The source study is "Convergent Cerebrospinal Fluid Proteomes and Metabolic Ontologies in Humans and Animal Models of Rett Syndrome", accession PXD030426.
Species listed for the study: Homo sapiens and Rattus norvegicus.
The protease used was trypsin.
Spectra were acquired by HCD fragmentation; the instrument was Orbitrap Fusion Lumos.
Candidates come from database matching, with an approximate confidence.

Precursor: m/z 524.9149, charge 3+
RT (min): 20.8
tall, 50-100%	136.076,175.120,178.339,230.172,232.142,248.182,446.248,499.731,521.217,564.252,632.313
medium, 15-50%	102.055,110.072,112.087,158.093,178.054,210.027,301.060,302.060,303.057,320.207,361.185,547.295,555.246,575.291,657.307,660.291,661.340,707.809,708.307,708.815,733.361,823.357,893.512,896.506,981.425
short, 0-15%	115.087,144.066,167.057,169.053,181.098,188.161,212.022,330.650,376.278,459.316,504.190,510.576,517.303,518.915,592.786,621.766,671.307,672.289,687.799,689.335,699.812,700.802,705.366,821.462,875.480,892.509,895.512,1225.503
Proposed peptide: (+229.16)-TDEGTYRC(+57.02)EGR (99%)
Modifications: a TMT 6/10/11-plex tag on the N-terminus and carbamidomethylation on C8
Calculated mass: 1571.7201 Da
Explained intensity: 57%
Backbone bonds with an ion: 9 of 10
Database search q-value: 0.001
Residues the ladder does not order: Y6-R7
Marked peaks: {"E immonium": 102.055, "R-NH3 immonium": 112.087, "Y immonium": 136.076, "y1-NH3": 158.093, "y1": 175.120, "y3++": 181.098, "cleaved tag": 230.172, "y2": 232.142, "y5-NH3++": 330.650, "y3": 361.185, "b2": 446.248, "y8++": 499.731, "y4-NH3": 504.190, "parent-H2O+++": 518.915, "y4": 521.217, "a3": 547.295, "y9-H2O++": 555.246, "y9++": 564.252, "b3": 575.291, "y10++": 621.766, "b4": 632.313, "y5-NH3": 660.291, "b9++": 671.307, "b10++": 699.812, "a5": 705.366, "b5": 733.361, "y6-NH3": 823.357, "y8-NH3": 981.425, "y10-NH3": 1225.503}